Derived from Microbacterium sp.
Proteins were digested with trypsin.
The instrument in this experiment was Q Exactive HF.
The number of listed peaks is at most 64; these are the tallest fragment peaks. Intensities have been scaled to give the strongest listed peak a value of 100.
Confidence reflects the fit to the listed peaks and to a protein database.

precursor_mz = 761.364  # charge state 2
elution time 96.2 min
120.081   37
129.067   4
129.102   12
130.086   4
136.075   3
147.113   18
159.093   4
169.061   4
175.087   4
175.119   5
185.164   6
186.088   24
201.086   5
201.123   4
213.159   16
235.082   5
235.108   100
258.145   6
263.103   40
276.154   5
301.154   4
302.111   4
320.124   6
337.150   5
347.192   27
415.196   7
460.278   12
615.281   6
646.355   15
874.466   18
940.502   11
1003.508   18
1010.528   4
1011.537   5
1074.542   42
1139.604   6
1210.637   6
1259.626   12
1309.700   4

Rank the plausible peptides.
DFGQAEIDWLAEK
Certainty: high, 99%
Other candidates: none found

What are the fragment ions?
[(235.108, "a2"), (1074.542, "y9"), (263.103, "b2"), (120.081, "imm F"), (347.192, "y3"), (186.088, "internal-GQ"), (1003.508, "y8"), (874.466, "y7"), (147.113, "y1"), (646.355, "y5"), (1259.626, "y11"), (460.278, "y4"), (129.102, "y1-H2O"), (415.196, "internal-IDW"), (320.124, "b3"), (258.145, "y2-H2O"), (201.086, "internal-AE"), (276.154, "y2"), (130.086, "y1-NH3"), (159.093, "imm W"), (302.111, "b3-H2O")]

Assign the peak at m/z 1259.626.
The peak at m/z 1259.626 is assigned to y11, which represents the last 11 residues (GQAEIDWLAEK), charge 1+.